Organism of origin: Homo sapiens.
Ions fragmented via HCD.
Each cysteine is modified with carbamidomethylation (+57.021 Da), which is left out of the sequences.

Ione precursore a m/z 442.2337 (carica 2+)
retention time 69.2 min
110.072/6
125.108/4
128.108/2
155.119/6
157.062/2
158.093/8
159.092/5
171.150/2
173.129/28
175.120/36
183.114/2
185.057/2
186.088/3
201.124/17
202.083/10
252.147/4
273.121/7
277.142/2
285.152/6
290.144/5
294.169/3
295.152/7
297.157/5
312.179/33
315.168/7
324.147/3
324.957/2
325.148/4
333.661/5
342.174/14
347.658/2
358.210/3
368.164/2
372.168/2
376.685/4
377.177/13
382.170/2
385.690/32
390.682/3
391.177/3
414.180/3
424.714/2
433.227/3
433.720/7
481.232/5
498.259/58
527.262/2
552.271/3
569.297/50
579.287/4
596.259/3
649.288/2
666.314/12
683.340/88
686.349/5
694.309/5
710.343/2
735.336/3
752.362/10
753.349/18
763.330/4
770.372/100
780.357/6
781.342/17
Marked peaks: y1 +R (175.120); y2 +H (312.179); y3 +W (498.259); y4 +A (569.297); y4^2 (285.152); y5 +N (683.340); y5^2 (342.174); y6 +S (770.372); y6^2 (385.690); b2 +LS (201.124); b3 +N (315.168); y1-17 (158.093); y2-18 (294.169); y2-17 (295.152); y3-17 (481.232); y4-17 (552.271); y5-17 (666.314); y5-17^2 (333.661); y6-18 (752.362); y6-17 (753.349); y6-18^2 (376.685); y6-17^2 (377.177); b2-18 (183.114); b3-18 (297.157); a2 (173.129); precursor-18^2 (433.227); precursor-17^2 (433.720); int NA (186.088); int SN (202.083); int SNA (273.121); int WH (324.147); int NAW (372.168); imm. H (110.072); imm. W (159.092)
Proposed peptide: LSNAWHR
Probability: 0.99
Modifications: none
Mass error: +7.7 ppm
Explained intensity: 85%
Bond coverage: 6 of 6
Organism: Homo sapiens
Precursor neutral mass: 882.453 Da
Order not shown by the fragments: none